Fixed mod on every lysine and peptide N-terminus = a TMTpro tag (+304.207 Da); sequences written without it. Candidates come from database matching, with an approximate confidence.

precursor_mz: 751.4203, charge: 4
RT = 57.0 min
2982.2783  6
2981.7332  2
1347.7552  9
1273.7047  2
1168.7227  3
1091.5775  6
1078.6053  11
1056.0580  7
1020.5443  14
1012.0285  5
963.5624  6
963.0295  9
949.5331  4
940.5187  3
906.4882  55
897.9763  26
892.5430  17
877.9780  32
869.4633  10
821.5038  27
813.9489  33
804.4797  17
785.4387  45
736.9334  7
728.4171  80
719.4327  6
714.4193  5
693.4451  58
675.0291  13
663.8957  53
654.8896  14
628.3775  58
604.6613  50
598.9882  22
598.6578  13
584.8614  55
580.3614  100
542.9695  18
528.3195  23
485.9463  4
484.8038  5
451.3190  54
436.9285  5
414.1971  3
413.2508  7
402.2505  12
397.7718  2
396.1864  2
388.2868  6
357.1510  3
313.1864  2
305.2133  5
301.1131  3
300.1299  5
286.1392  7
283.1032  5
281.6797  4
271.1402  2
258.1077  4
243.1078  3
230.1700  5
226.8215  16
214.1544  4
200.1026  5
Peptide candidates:
1) KGSSSISAENGQGIDAAQLEK (confident, 99%)
PTMs: only the fixed ones
Chemical formula: C109[13C]21H219N29[15N]6O44
Calculated mass: 3001.6502 Da
Error: +0.6 ppm
Matched intensity: 80%
Bond coverage: 18 of 20
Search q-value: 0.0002
Protein match: Uncharacterized protein (Bd2687, Q6MJT1)
Protein positions: 41-61
Taxon: Bdellovibrio bacteriovorus
Peak labels:
451.3190,y1+
580.3614,y2+
693.4451,y3+
821.5038,y4+
892.5430,y5+
1078.6053,y7+
397.7718,b2++
484.8038,b4++
528.3195,b5++
1168.7227,b6+
584.8614,b6++
628.3775,b7++
663.8957,b8++
728.4171,b9++
785.4387,b10++
813.9489,b11++
877.9780,b12++
906.4882,b13++
963.0295,b14++
1020.5443,b15++
1056.0580,b16++
1091.5775,b17++
281.6797,y2-H2O++
804.4797,y4-NH3+
402.2505,y4-H2O++
654.8896,b8-H2O++
869.4633,b12-NH3++
897.9763,b13-NH3++
1012.0285,b15-NH3++
200.1026,int. AQ
243.1078,int. GQG
258.1077,int. DAA
271.1402,int. AAQ
283.1032,int. ENG-H2O
286.1392,int. GID
300.1299,int. NGQ
301.1131,int. ENG
313.1864,int. AQL
357.1510,int. NGQG
414.1971,int. QGID
305.2133,whole tag

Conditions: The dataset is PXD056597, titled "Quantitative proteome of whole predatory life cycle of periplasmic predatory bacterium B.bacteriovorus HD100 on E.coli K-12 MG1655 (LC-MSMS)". The sample material stems from Bdellovibrio bacteriovorus HD100. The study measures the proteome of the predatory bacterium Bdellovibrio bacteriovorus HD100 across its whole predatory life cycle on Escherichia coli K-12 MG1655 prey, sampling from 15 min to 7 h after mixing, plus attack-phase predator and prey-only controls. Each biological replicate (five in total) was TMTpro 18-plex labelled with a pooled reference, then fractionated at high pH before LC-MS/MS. Recorded for this sample: strain: HD100 and K-12 MG1655; material: cell pellet; genotype: wild type; medium: Ca/HEPES buffer. Digested with trypsin. Instrument = Orbitrap Fusion Lumos.